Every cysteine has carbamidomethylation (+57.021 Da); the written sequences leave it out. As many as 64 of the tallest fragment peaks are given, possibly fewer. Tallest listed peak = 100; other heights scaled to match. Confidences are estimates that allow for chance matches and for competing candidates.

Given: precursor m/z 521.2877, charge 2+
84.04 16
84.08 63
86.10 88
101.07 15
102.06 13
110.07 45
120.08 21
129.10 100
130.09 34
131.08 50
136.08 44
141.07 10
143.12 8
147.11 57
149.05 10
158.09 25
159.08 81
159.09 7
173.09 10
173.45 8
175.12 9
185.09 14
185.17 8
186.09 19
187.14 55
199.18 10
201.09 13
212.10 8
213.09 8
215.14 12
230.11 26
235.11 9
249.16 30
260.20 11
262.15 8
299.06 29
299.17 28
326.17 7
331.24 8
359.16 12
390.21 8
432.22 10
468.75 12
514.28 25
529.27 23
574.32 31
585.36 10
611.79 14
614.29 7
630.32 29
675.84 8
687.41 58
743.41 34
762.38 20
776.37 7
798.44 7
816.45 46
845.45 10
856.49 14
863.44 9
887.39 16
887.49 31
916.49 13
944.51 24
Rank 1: NALLTPEQR, 99%
Modifications: none
Elemental formula: C44H76N14O15
Explained intensity: 22%
Bonds covered: 6 of 8
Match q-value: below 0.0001
Peaks accounted for:
- immonium E-H2O, 84.04
- immonium L/I, 86.10
- immonium Q, 101.07
- immonium E, 102.06
- a2, 158.09
- y1, 175.12
- b2, 186.09
- b3, 299.17
- y3, 432.22
- y4, 529.27
- y5, 630.32
- y6, 743.41
- y7, 856.49

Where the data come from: Conditions of this sample: organism: mouse cecal microbiota; treatment: 100% U-13C glucose labelling; medium: deoxygenated M9 medium with 0.3 g/L sodium thioglycolate; setting: anaerobic incubation. Digestion enzyme: trypsin. Acquisition details: instrument Orbitrap Fusion Lumos, fragmentation HCD.